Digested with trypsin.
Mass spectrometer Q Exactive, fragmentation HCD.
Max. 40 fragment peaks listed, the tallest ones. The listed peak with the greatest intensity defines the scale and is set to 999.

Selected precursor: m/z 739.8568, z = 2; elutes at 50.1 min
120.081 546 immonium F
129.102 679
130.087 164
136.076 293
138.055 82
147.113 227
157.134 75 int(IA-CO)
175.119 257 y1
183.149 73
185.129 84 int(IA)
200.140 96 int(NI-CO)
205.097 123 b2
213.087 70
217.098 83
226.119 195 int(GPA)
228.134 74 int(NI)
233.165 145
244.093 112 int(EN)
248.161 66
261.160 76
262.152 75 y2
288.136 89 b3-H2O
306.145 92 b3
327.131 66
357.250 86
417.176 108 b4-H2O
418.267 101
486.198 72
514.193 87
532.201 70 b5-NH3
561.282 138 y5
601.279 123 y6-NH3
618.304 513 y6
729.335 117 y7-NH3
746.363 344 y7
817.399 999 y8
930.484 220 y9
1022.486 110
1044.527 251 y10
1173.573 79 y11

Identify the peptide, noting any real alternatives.
FGTENIAQGPAMSR - firm

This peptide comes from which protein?
Nicotinate-nucleotide--dimethylbenzimidazole phosphoribosyltransferase (cobT, Q73PB9), residues 132 to 145.

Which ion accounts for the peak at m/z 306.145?
m/z 306.145 is due to b3, that is, the first 3 residues (FGT), charge 1+.

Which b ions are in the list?
b2 and b3.